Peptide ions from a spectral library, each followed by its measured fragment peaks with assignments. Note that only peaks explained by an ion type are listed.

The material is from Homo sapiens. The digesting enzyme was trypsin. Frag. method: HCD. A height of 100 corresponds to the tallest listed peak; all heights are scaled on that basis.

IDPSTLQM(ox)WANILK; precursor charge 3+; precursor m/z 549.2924
129.103	27	y1-H2O
130.086	30	y1-NH3
147.113	36	y1
157.097	8	internal PS-CO
159.092	69	W immonium
167.082	14	internal PS-H2O
185.092	25	internal PS
186.088	11	internal AN
201.124	60	a2
229.118	79	b2
260.196	28	y2
268.129	60	internal PST-H2O
286.140	24	internal PST
299.170	9	internal ANI
372.165	14	internal WAN
373.280	9	y3
399.225	13	internal PSTL
414.242	8	y7-CH4SO²⁺
446.240	7	y7²⁺
485.248	8	internal WANI
487.320	47	y4
496.241	24	b5-H2O
514.253	11	b5
527.281	26	internal PSTLQ
558.362	96	y5
609.322	7	b6-H2O
627.337	8	b6
744.442	100	y6
827.476	34	y7-CH4SO
891.472	24	y7
Confidence in the match: high, 99%